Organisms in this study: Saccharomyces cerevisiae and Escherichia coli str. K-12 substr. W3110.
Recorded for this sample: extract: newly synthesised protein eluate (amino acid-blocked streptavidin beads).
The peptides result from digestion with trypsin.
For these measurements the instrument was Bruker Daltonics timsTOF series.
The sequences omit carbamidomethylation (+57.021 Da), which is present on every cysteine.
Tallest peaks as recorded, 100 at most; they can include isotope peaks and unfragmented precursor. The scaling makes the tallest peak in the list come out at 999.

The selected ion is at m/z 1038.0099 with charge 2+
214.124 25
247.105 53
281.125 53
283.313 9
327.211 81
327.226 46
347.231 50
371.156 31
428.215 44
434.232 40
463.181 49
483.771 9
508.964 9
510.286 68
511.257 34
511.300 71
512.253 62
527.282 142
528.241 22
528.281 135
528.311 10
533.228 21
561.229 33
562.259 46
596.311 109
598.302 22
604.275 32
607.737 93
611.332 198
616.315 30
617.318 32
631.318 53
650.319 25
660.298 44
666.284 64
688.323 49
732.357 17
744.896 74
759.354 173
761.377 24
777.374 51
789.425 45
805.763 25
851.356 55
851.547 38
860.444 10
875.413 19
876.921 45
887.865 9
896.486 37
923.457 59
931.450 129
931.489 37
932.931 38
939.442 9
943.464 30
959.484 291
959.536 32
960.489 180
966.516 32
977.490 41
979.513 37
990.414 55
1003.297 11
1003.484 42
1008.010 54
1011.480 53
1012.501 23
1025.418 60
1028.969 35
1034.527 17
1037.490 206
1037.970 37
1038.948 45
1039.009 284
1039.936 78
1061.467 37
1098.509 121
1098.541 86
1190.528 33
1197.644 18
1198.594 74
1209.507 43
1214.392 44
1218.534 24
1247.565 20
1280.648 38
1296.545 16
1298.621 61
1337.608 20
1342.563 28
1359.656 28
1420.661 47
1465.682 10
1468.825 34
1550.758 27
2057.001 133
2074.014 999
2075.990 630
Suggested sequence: NVLAESYTVSDDGITYTVK, almost certain, 99%
Molecular formula: C91H143N21O34
Precursor mass error: -2.6 ppm
Intensity explained: 24%
Bond coverage: 9 of 18
Precursor neutral mass: 2074.005 Da
Residues whose order the peaks leave open: N1-V2, L3-E5, S6-Y7, T8-V9, D12-I14, T17-K19
Explained peaks:
  347.23 y3
  510.29 y4
  527.28 b5
  596.31 b6-H2O
  611.33 y5
  759.35 b7-H2O
  777.37 b7
  896.49 y8
  931.45 y17²⁺
  959.48 b9-H2O
  960.49 b9-H2O+i
  977.49 b9
  1011.48 y9
  1098.54 y10
  1280.65 y12-H2O
  1298.62 y12